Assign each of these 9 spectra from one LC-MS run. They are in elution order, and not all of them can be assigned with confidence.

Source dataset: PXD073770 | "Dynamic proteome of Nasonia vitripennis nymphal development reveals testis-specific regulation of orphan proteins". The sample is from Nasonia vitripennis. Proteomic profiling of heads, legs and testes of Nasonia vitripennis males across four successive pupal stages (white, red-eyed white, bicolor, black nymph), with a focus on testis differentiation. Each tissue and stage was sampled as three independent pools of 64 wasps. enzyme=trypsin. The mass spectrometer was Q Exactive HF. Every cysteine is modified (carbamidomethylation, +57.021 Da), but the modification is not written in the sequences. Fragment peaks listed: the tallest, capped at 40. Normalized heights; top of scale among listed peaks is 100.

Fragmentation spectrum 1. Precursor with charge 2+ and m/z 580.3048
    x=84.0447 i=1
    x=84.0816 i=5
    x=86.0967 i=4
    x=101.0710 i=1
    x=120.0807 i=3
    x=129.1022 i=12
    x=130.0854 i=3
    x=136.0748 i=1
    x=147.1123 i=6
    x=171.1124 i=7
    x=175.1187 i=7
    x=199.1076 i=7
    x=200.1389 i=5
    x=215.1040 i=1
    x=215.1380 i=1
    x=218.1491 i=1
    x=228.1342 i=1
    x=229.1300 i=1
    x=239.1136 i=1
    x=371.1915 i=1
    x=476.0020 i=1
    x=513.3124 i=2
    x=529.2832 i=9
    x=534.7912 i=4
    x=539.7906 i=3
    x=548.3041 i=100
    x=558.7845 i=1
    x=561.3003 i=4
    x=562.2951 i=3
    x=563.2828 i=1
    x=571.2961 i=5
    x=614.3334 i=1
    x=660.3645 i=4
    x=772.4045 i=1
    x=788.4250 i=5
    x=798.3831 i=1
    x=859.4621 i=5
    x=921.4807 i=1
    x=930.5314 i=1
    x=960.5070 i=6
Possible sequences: {"TPTAQVNQTAK as its M+1 isotope": "90%"}
Formula: C48H83N15O18 | Theoretical neutral mass: 1157.6041 Da | Bond coverage: 8 of 10 | Stretches of unproven order: N7-T9
Fragment ions: immonium Q-NH3 at 84.0447, immonium K-NH3 at 84.0816, immonium Q at 101.0710, y1-H2O+ at 129.1022, y1-NH3+ at 130.0854, y1+ at 147.1123, a2+ at 171.1124, b2+ at 199.1076, y2-H2O+ at 200.1389, y2+ at 218.1491, b4+ at 371.1915, y10++ at 529.2832, y5+ at 561.3003, precursor-NH3++ at 571.2961, y6+ at 660.3645, y7+ at 788.4250, y8+ at 859.4621, y9+ at 960.5070

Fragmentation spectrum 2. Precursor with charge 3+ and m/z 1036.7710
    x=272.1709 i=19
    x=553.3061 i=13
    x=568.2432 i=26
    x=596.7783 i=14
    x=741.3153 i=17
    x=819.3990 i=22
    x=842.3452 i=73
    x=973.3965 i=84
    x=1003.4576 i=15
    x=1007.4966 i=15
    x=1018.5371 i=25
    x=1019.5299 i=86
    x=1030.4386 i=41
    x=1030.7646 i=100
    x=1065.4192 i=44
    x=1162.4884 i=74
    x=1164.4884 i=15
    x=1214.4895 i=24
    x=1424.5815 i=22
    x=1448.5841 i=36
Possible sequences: {"GRPLEGCRHECESDFDCPSHLSCSSK as its M+1 isotope": "60%", "other": "40%"}
Fragment ions: b5+ at 553.3061, b10++ at 596.7783, b12++ at 741.3153, b14++ at 842.3452, b16++ at 973.3965, y10+ at 1162.4884, y12+ at 1424.5815

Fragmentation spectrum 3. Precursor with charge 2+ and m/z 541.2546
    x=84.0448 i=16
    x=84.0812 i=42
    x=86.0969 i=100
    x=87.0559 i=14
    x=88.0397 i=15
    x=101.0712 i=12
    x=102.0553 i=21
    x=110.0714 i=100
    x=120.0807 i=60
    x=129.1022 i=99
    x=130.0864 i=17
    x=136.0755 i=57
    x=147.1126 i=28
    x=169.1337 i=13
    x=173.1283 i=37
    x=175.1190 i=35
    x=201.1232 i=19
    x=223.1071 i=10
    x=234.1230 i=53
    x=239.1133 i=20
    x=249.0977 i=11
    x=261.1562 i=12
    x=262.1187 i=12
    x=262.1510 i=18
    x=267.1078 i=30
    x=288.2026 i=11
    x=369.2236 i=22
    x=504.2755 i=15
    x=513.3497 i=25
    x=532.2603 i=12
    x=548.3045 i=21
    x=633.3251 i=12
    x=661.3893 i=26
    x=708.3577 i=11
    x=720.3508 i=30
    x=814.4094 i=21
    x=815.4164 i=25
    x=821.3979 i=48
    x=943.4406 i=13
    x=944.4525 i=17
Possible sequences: {"HEYFLESR as its M+1 isotope": "90%"}
Formula: C49H69N13O15 | Theoretical neutral mass: 1079.5036 Da | Bond coverage: 5 of 7 | Stretches of unproven order: Y3-F4, L5-E6
Fragment ions: immonium E-H2O at 84.0448, immonium L/I at 86.0969, immonium E at 102.0553, immonium H at 110.0714, immonium F at 120.0807, immonium Y at 136.0755, y1+ at 175.1190, a2+ at 239.1133, b2-H2O+ at 249.0977, y2+ at 262.1510, b2+ at 267.1078, y4+ at 504.2755, y6+ at 814.4094, y6+ isotope at 815.4164, y7+ at 943.4406, y7+ isotope at 944.4525

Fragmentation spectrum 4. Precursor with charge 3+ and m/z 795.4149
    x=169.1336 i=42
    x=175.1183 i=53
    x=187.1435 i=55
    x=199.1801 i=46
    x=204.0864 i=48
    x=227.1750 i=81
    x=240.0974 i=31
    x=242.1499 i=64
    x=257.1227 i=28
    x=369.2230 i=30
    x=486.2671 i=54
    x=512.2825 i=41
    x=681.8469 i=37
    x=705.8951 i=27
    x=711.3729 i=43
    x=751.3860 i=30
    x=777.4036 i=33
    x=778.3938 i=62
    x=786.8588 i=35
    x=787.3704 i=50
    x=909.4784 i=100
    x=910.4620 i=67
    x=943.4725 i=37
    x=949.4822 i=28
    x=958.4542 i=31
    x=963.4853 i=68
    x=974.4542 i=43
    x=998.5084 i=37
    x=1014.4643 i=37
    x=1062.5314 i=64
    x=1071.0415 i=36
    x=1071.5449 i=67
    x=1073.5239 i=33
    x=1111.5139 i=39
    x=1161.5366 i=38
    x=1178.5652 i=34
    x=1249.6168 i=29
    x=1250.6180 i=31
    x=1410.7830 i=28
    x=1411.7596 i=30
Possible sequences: {"IQQQQSQMPIKYPTPQPQNK as its M+2 isotope": "80%", "other": "20%"}
Fragment ions: b2+ at 242.1499, y4+ at 486.2671, y12++ at 705.8951, y6+ at 711.3729, b13-NH3++ at 777.4036, y8+ at 909.4784, y17-NH3++ at 998.5084, y18-NH3++ at 1062.5314, y18++ at 1071.0415, y18++ isotope at 1071.5449, y12+ at 1410.7830

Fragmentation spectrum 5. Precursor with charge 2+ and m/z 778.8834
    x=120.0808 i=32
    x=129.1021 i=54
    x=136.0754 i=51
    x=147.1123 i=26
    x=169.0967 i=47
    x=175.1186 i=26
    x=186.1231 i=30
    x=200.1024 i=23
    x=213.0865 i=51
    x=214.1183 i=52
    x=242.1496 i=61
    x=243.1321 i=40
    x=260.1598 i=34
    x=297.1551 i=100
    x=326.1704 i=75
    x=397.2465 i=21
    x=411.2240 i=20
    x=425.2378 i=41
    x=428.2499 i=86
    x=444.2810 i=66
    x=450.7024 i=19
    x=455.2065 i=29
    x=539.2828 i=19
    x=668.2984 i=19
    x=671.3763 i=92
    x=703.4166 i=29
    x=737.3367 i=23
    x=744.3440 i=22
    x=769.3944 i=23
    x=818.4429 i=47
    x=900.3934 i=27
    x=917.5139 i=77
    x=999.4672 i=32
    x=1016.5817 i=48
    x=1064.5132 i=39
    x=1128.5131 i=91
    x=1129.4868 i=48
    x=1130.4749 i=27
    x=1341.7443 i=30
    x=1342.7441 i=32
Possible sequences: {"HGM(ox)LPANYVEPAQI as its M+1 isotope": "90%"}
Formula: C69H106N18O21S | Theoretical neutral mass: 1554.7501 Da | Bond coverage: 6 of 13 | Protein's organism: Nasonia vitripennis | Stretches of unproven order: H1-L4, P5-N7, P11-A12, Q13-I14
Fragment ions: immonium Y at 136.0754, y2-H2O+ at 242.1496, y2-NH3+ at 243.1321, y2+ at 260.1598, int. PAQ at 297.1551, int. VEP at 326.1704, y4-NH3+ at 411.2240, y4+ at 428.2499, b8++ at 450.7024, b4+ at 455.2065, y5-H2O+ at 539.2828, b7+ at 737.3367, b8+ at 900.3934, b9+ at 999.4672, b10-CH4SO+ at 1064.5132, b10+ at 1128.5131

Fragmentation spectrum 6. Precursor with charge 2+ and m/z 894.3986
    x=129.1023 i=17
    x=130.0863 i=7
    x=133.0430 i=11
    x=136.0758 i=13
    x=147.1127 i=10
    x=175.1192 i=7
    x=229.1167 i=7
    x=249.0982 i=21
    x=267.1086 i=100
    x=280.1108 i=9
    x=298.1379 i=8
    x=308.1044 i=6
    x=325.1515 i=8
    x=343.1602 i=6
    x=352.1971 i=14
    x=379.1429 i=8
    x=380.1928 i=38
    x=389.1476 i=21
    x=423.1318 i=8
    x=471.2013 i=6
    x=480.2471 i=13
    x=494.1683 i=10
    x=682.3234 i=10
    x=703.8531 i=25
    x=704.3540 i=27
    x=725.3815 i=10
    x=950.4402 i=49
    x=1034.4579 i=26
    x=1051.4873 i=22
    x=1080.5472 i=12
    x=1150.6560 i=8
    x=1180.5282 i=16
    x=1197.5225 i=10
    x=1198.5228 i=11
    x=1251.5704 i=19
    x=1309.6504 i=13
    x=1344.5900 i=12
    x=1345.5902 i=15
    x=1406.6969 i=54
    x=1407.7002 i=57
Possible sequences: {"IDCFAETPCNVFGEK as its M+1 isotope": "99%"}
Formula: C77H115N19O26S2 | Theoretical neutral mass: 1785.7702 Da | Bond coverage: 8 of 14 | Protein's organism: Nasonia vitripennis | Stretches of unproven order: I1-D2, P8-V11, F12-E14
Fragment ions: y1-H2O+ at 129.1023, y1-NH3+ at 130.0863, immonium C(cam) at 133.0430, y1+ at 147.1127, b2+ at 229.1167, int. CFA at 379.1429, b3+ at 389.1476, int. DCF at 423.1318, int. PCNV at 471.2013, y4+ at 480.2471, int. DCFA at 494.1683, y8+ at 950.4402, y9-NH3+ at 1034.4579, y9+ at 1051.4873, y10+ at 1180.5282, y11+ at 1251.5704

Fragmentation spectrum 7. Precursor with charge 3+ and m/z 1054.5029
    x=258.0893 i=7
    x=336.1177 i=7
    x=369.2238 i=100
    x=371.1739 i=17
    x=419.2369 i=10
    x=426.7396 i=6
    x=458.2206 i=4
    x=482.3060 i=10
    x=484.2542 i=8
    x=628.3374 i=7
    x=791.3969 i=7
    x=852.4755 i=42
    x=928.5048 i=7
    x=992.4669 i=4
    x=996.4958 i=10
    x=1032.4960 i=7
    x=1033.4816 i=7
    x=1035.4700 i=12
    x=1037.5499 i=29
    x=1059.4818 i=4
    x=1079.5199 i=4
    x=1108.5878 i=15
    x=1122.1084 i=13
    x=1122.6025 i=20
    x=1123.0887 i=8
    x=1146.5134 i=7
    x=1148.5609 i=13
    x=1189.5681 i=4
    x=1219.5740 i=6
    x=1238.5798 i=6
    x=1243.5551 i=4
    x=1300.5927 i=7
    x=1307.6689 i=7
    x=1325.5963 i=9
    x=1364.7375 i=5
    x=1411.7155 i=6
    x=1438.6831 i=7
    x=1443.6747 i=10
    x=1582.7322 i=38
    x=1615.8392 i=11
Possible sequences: {"TGAIDLGGSGYSGGVDCVEQQAGQPCIIPPR as its M+2 isotope": "85%", "other": "15%"}
Formula: C132H211N39O47S2 | Theoretical neutral mass: 3158.4761 Da | Bond coverage: 9 of 30 | Protein's organism: Nasonia vitripennis | Stretches of unproven order: T1-D5, L6-G7, G8-Y11, G13-Q21, G23-Q24, P25-I27, P29-R31
Fragment ions: int. PC at 258.0893, y3+ at 369.2238, int. PCI at 371.1739, y7++ at 426.7396, b5+ at 458.2206, y4+ at 482.3060, int. PCII at 484.2542, b7+ at 628.3374, y7+ at 852.4755, b11+ at 992.4669, y19-NH3++ at 1032.4960, y9+ at 1037.5499, b12+ at 1079.5199, y10+ at 1108.5878

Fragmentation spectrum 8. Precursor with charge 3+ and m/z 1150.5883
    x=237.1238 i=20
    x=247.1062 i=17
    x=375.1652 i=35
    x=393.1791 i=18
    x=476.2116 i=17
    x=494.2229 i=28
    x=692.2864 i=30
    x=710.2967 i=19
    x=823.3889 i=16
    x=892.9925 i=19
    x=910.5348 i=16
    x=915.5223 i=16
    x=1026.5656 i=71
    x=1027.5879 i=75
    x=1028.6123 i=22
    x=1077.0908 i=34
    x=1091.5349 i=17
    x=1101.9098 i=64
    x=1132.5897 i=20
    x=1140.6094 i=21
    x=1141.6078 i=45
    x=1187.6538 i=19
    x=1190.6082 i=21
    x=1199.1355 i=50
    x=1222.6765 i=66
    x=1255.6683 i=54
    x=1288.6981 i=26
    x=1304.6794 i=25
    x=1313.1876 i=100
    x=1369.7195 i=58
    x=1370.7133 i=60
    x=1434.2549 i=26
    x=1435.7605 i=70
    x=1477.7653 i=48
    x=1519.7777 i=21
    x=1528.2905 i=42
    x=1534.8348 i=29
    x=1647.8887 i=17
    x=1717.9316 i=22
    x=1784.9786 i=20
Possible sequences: {"YTQTSEIDLDETPGIHLVFTCPAGKTELLAK as its M+2 isotope": "99%"}
Formula: C153H243N37O51S | Theoretical neutral mass: 3446.7279 Da | Bond coverage: 16 of 30 | Protein's organism: Nasonia vitripennis | Stretches of unproven order: Y1-Q3, P13-I15, C21-K31
Fragment ions: a2+ at 237.1238, b2-H2O+ at 247.1062, b3-H2O+ at 375.1652, b3+ at 393.1791, b4-H2O+ at 476.2116, b4+ at 494.2229, b6-H2O+ at 692.2864, b6+ at 710.2967, b7+ at 823.3889, y16++ at 892.9925, y19++ at 1026.5656, y20++ at 1077.0908, y21-H2O++ at 1132.5897, y21++ at 1141.6078, y11+ at 1187.6538, y22-NH3++ at 1190.6082, y22++ at 1199.1355, y23++ at 1255.6683, y12+ at 1288.6981, y24-NH3++ at 1304.6794, y24++ at 1313.1876, y25++ at 1369.7195, y26++ at 1434.2549, y13+ at 1435.7605, y27++ at 1477.7653, y28-NH3++ at 1519.7777, y28++ at 1528.2905, y14+ at 1534.8348, y15+ at 1647.8887, y16+ at 1784.9786

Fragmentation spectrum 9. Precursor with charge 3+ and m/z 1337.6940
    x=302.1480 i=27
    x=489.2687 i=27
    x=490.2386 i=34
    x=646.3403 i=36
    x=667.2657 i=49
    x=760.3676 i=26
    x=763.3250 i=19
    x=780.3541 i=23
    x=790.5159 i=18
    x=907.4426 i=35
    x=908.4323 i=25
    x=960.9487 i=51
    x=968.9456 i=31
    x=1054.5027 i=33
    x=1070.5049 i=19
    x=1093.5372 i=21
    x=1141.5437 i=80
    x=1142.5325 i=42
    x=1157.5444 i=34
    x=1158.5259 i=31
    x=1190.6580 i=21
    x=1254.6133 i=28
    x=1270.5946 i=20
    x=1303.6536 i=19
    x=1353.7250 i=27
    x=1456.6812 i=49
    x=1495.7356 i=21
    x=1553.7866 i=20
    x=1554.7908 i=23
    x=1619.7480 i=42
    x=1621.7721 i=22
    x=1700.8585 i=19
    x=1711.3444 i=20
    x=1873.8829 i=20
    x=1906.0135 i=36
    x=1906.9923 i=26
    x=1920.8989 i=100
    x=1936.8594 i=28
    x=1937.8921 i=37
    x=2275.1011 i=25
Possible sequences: {"VFLEVANSIDDTVFAISSN(deam)ADVFAEYGVEDGKVVLFK as its M+2 isotope": "45%", "VFLEVANSIDDTVFAISSNADVFAEYGVEDGKVVLFK as its M+3 isotope": "15%", "other": "40%"}
Deamidation and a 13C precursor both add about 1 Da.
Fragment ions (best match): b4+ at 489.2687, y7+ at 790.5159, y11+ at 1190.6580, y24++ at 1303.6536, y12+ at 1353.7250, y15+ at 1700.8585, y32++ at 1711.3444, y21+ at 2275.1011